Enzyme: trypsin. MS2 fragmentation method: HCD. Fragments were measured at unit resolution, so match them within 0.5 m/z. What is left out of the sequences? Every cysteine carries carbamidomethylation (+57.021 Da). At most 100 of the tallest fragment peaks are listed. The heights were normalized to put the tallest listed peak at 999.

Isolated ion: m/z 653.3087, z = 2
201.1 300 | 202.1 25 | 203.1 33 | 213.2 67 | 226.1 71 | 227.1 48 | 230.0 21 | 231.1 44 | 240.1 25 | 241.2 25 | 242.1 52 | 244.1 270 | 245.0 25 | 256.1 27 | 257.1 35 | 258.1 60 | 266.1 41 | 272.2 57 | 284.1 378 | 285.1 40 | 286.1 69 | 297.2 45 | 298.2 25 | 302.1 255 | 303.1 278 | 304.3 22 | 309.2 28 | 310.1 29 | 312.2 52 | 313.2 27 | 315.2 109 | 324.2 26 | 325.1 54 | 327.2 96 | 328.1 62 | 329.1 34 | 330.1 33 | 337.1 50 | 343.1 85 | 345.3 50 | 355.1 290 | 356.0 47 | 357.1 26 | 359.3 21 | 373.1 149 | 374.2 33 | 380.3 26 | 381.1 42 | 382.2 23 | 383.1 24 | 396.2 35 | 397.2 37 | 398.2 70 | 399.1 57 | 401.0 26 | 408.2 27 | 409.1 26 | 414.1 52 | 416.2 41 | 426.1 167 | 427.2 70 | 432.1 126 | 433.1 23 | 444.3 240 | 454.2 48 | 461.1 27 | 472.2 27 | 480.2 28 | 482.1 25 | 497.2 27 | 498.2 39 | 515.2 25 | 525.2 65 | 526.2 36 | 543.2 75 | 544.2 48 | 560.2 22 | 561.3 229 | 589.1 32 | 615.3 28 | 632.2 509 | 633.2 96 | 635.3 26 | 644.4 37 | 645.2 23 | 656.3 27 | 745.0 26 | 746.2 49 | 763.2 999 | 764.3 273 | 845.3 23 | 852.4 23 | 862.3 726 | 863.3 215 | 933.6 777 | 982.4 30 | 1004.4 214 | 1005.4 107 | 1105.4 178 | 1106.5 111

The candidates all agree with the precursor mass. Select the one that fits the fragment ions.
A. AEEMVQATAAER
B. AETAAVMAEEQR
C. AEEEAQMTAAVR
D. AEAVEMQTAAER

Answer: B

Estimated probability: 99%
Annotated peaks:
- 303.1: y_2
- 432.1: y_3
- 561.3: y_4
- 632.2: y_5
- 763.2: y_6
- 862.3: y_7
- 933.6: y_8
- 1004.4: y_9
- 1105.4: y_10
- 201.1: b_2
- 302.1: b_3
- 373.1: b_4
- 444.3: b_5
- 286.1: y_2-NH3
- 414.1: y_3-H2O
- 845.3: y_7-NH3
- 284.1: b_3-H2O
- 355.1: b_4-H2O
- 426.1: b_5-H2O
- 525.2: b_6-H2O
- 656.3: b_7-H2O
- 416.2: a_5
- 356.0: b_4-H2O M+1
- 374.2: b_4 M+1
- 433.1: y_3 M+1
- 633.2: y_5 M+1
- 764.3: y_6 M+1
- 863.3: y_7 M+1
- 1005.4: y_9 M+1
- 1106.5: y_10 M+1